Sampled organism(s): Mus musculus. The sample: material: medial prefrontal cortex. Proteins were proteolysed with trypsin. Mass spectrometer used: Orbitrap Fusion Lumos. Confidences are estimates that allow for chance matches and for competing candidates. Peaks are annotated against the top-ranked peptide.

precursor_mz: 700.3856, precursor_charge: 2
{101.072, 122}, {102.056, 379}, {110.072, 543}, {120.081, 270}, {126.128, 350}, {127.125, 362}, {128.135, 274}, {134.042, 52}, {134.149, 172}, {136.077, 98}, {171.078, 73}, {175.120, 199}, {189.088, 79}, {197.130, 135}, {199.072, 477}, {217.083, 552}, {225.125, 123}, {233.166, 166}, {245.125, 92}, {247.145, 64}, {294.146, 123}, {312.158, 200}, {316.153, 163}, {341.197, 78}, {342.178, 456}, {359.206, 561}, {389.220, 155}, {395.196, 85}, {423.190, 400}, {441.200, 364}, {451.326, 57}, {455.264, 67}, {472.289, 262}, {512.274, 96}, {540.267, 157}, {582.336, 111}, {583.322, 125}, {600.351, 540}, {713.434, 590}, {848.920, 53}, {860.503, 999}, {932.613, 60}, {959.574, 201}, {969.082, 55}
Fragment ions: y(1) +R 175.120, y(3) +PS 359.206, y(4) +L 472.289, y(5) +Q 600.351, y(6) +I 713.434, y(7) +F 860.503, y(8) +V 959.574, b(2) +Q(-nh3)L 225.125, b(3) +S 312.158, b(4) +E 441.200, b(5) +V 540.267, y(2)-NH3 245.125, y(3)-H2O 341.197, y(3)-NH3 342.178, y(4)-NH3 455.264, y(5)-H2O 582.336, y(5)-NH3 583.322, b(3)-H2O 294.146, b(4)-H2O 423.190, a(2) 197.130, a(5) 512.274, int SE-CO 189.088, int SE-H2O 199.072, int SE 217.083, int VF 247.145, int SEV 316.153, int FIQ 389.220, immonium Q 101.072, immonium E 102.056, immonium F 120.081
Suggested sequence: Q(-nh3)LSEVFIQLPSR - fair
Neutral mass: 1398.757 Da